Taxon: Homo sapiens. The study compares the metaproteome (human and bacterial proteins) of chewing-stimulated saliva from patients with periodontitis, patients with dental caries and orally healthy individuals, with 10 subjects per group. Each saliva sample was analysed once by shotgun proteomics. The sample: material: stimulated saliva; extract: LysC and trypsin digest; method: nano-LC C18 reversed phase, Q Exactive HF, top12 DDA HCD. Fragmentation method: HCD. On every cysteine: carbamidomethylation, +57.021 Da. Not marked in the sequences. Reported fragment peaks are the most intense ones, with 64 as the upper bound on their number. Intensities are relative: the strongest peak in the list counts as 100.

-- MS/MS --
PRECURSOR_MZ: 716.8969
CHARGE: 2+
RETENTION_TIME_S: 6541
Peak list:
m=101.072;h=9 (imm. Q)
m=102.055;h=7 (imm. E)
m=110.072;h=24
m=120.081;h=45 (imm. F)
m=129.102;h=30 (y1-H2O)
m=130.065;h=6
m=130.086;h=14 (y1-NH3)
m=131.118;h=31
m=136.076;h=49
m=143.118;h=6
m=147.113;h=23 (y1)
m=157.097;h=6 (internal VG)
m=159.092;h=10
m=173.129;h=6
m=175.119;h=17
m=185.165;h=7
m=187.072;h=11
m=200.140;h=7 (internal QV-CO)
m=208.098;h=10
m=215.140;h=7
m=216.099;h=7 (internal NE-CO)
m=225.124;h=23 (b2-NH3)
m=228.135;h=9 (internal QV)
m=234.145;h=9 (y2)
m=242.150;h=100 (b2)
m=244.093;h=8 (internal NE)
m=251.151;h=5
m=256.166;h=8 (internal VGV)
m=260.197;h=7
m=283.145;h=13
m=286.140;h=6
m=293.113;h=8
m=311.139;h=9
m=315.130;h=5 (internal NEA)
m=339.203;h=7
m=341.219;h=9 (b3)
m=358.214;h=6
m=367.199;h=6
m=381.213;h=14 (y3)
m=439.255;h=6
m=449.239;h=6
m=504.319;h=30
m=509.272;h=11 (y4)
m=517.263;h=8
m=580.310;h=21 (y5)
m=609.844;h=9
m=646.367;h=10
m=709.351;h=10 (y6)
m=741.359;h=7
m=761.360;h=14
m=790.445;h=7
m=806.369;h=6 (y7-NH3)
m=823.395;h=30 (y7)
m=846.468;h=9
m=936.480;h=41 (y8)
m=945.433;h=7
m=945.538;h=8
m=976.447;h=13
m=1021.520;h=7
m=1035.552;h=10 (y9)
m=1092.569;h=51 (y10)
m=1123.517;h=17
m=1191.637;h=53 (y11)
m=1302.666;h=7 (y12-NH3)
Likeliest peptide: LQVGVINEAQFSK - very high, 99%
PTMs: none | Intensity explained: 58% | Measured neutral mass: 1431.779 Da